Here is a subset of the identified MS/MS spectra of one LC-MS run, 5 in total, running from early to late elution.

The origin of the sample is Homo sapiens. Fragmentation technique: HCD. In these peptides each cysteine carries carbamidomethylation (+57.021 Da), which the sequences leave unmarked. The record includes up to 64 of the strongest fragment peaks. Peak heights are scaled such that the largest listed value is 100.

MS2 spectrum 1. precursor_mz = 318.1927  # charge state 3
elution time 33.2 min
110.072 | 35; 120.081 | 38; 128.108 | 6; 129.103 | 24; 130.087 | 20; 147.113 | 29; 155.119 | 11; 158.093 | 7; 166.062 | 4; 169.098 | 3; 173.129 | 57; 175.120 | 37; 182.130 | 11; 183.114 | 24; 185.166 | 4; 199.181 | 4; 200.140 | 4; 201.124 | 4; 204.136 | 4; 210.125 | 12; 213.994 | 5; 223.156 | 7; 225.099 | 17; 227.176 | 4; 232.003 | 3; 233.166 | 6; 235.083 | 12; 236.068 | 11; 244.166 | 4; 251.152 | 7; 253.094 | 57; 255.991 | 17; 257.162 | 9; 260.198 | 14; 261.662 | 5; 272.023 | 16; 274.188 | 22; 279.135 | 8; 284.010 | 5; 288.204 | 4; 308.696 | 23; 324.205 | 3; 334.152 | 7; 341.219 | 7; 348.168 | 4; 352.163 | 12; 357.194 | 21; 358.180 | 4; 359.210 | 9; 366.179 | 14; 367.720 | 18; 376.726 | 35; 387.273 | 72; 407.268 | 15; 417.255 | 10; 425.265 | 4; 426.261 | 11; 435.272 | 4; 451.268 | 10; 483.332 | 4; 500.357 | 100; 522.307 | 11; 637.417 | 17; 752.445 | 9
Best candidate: TVDHLLVR (prob. 0.99)
Labelled peaks: [(110.072, "imm. H"), (158.093, "y1-NH3"), (173.129, "a2"), (175.120, "y1"), (183.114, "b2-H2O"), (199.181, "int(LL-CO)"), (201.124, "b2"), (223.156, "int(HL-CO)"), (225.099, "int(DH-CO)"), (227.176, "int(LL)"), (251.152, "int(HL)"), (253.094, "int(DH)"), (257.162, "y2-NH3"), (274.188, "y2"), (352.163, "int(VDH)"), (366.179, "int(DHL)"), (367.720, "y6-H2O^2"), (376.726, "y6^2"), (387.273, "y3"), (417.255, "y7-H2O^2"), (426.261, "y7^2"), (483.332, "y4-NH3"), (500.357, "y4"), (637.417, "y5"), (752.445, "y6")]

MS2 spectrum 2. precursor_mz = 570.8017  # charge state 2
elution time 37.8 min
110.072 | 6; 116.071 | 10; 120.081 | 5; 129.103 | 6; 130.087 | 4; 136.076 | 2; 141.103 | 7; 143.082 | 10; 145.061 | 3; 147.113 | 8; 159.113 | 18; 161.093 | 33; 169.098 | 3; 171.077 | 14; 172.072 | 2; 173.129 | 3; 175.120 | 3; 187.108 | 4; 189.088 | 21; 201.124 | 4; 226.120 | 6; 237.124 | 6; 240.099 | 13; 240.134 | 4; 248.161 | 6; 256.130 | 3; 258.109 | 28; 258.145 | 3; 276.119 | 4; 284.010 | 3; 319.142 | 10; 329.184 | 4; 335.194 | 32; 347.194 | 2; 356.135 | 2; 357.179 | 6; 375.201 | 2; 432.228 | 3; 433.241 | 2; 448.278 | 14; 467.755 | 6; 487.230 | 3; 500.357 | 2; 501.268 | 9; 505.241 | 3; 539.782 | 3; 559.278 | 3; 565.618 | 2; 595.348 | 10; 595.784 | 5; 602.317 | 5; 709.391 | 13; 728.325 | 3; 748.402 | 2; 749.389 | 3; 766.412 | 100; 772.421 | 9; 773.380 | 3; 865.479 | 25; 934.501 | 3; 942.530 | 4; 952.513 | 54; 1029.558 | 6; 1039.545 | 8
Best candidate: TSSVGNFISTK (prob. 0.99)
Labelled peaks: [(120.081, "imm. F"), (129.103, "y1-H2O"), (130.087, "y1-NH3"), (147.113, "y1"), (159.113, "int(SV-CO)"), (161.093, "a2"), (169.098, "int(SV-H2O)"), (171.077, "b2-H2O"), (172.072, "int(GN)"), (173.129, "int(IS-CO)"), (187.108, "int(SV)"), (189.088, "b2"), (201.124, "int(IS)"), (248.161, "y2"), (258.109, "b3-H2O"), (276.119, "b3"), (319.142, "int(GNF)"), (335.194, "y3"), (357.179, "b4-H2O"), (375.201, "int(NFI)"), (432.228, "int(GNFI)"), (433.241, "y8^2"), (448.278, "y4"), (467.755, "y9-H2O^2"), (595.348, "y5"), (709.391, "y6"), (748.402, "y7-H2O"), (749.389, "y7-NH3"), (766.412, "y7"), (865.479, "y8"), (934.501, "y9-H2O"), (952.513, "y9"), (1039.545, "y10")]

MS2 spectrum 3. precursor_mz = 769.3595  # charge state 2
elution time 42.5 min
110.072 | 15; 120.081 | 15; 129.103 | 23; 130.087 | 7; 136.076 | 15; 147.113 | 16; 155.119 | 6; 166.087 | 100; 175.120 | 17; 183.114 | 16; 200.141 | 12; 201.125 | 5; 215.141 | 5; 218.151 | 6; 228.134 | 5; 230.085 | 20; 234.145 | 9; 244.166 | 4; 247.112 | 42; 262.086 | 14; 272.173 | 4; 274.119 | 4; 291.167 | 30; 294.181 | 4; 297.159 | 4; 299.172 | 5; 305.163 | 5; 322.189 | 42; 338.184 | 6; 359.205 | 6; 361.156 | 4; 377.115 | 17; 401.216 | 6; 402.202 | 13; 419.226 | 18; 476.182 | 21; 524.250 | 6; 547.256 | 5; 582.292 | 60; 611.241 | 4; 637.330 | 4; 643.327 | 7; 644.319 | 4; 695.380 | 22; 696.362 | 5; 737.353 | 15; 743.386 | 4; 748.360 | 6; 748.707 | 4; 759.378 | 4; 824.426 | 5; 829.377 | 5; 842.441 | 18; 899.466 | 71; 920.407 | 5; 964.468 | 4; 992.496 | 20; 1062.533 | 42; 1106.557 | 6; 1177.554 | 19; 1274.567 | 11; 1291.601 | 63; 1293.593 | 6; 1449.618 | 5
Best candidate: VM(+15.99)NDYGFIYQGSK (prob. 0.99)
Labelled peaks: [(120.081, "imm. F"), (129.103, "y1-H2O"), (130.087, "y1-NH3"), (136.076, "imm. Y"), (147.113, "y1"), (183.114, "b2-CH4SO"), (234.145, "y2"), (247.112, "b2"), (262.086, "int(M(+15.99)N)"), (291.167, "y3"), (297.159, "b3-CH4SO"), (361.156, "b3"), (377.115, "int(M(+15.99)ND)"), (401.216, "y4-H2O"), (402.202, "y4-NH3"), (419.226, "y4"), (476.182, "b4"), (582.292, "y5"), (695.380, "y6"), (737.353, "precursor-CH4SO^2"), (824.426, "y7-H2O"), (842.441, "y7"), (899.466, "y8"), (1062.533, "y9"), (1177.554, "y10"), (1274.567, "y11-NH3"), (1291.601, "y11")]

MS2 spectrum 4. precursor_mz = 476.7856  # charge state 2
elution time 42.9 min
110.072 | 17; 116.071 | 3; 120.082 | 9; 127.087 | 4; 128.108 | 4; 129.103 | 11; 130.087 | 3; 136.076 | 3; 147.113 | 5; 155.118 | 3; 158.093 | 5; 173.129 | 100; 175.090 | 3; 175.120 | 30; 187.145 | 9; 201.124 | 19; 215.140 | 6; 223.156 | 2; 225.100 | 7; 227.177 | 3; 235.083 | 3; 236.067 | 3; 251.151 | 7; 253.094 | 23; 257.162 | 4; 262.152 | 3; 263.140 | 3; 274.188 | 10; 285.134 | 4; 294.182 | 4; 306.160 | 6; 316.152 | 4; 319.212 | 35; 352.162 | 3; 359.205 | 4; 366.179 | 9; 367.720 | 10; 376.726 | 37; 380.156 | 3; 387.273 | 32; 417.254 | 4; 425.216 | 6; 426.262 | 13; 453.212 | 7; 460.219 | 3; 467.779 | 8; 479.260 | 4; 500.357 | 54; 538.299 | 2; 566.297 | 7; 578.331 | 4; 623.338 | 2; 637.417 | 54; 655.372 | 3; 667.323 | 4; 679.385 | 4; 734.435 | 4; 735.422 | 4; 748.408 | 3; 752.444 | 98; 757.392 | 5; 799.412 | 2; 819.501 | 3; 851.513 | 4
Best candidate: TVDHLLVR (prob. 0.99)
Labelled peaks: [(110.072, "imm. H"), (158.093, "y1-NH3"), (173.129, "a2"), (175.120, "y1"), (201.124, "b2"), (223.156, "int(HL-CO)"), (225.100, "int(DH-CO)"), (227.177, "int(LL)"), (251.151, "int(HL)"), (253.094, "int(DH)"), (257.162, "y2-NH3"), (274.188, "y2"), (316.152, "b3"), (319.212, "y5^2"), (352.162, "int(VDH)"), (366.179, "int(DHL)"), (367.720, "y6-H2O^2"), (376.726, "y6^2"), (387.273, "y3"), (417.254, "y7-H2O^2"), (425.216, "a4"), (426.262, "y7^2"), (453.212, "b4"), (467.779, "precursor-H2O^2"), (479.260, "int(DHLL)"), (500.357, "y4"), (538.299, "a5"), (566.297, "b5"), (637.417, "y5"), (679.385, "b6"), (734.435, "y6-H2O"), (735.422, "y6-NH3"), (752.444, "y6"), (851.513, "y7")]

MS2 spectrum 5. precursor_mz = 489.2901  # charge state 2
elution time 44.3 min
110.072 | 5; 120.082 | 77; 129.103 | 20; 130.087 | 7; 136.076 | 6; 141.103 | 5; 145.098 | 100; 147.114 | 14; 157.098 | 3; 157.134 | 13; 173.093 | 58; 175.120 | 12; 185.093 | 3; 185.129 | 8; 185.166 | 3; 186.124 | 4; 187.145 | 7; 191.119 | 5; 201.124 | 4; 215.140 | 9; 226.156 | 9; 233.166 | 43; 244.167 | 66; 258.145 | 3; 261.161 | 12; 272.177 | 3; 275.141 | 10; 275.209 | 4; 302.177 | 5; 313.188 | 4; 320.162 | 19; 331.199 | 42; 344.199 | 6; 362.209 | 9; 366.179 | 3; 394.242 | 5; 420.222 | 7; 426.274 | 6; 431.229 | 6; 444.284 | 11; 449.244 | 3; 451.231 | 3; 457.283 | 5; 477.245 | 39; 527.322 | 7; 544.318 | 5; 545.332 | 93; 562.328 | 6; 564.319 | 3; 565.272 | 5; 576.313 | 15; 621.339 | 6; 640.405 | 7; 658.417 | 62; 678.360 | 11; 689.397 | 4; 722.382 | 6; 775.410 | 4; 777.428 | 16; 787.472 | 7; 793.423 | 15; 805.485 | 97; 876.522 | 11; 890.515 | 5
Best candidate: TAFITLSPK (prob. 0.99)
Labelled peaks: [(120.082, "imm. F"), (129.103, "y1-H2O"), (130.087, "y1-NH3"), (145.098, "a2"), (147.114, "y1"), (157.098, "int(SP-CO)"), (173.093, "b2"), (185.093, "int(SP)"), (187.145, "int(IT-CO)"), (201.124, "int(LS)"), (215.140, "int(IT)"), (226.156, "y2-H2O"), (233.166, "int(FI-CO)"), (244.167, "y2"), (261.161, "int(FI)"), (313.188, "y3-H2O"), (320.162, "b3"), (331.199, "y3"), (344.199, "int(FIT-H2O)"), (362.209, "int(FIT)"), (394.242, "y7-H2O^2"), (426.274, "y4-H2O"), (444.284, "y4"), (527.322, "y5-H2O"), (545.332, "y5"), (640.405, "y6-H2O"), (658.417, "y6"), (787.472, "y7-H2O"), (805.485, "y7"), (876.522, "y8")]